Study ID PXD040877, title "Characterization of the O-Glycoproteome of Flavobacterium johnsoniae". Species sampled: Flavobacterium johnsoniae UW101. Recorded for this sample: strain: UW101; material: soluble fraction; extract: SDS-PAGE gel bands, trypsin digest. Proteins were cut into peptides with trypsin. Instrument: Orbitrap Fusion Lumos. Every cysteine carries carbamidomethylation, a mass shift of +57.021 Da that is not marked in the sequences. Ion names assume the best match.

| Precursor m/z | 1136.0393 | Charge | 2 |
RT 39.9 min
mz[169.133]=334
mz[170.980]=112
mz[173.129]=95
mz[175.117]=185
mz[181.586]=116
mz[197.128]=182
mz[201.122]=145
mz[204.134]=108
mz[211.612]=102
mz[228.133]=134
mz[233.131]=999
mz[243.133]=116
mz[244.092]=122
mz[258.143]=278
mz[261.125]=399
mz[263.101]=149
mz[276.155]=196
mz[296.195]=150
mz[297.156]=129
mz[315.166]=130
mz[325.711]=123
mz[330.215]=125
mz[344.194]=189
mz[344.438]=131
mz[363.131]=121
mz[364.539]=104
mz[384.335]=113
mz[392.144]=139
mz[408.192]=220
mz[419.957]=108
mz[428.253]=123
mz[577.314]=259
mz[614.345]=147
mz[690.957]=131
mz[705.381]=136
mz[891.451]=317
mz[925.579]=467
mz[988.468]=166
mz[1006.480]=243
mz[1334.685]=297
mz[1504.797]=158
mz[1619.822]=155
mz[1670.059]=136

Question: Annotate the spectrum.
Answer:
* 233.131 = a2
* 261.125 = b2
* 891.451 = y7
* 1334.685 = y11
* 258.143 = y2-H2O
* 577.314 = y5
* 1006.480 = y8
* 408.192 = b3
* 276.155 = y2
* 344.194 = b3-CH4SO
* 197.128 = b2-CH4SO
* 988.468 = y8-H2O
* 1504.797 = y13
* 1619.822 = y14
* 263.101 = int FD
* 201.122 = int IS
* 392.144 = int FDE
* 705.381 = y6
* 243.133 = int LE
* 173.129 = int IS-CO

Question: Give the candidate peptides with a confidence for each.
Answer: M[Oxidation]IFDEDGISLKDWQSTLEK
Chance of being right: 0.99

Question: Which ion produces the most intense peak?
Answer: The peak at m/z 233.131 is a2: the first 2 residues (MI), charge 1+, minus CO.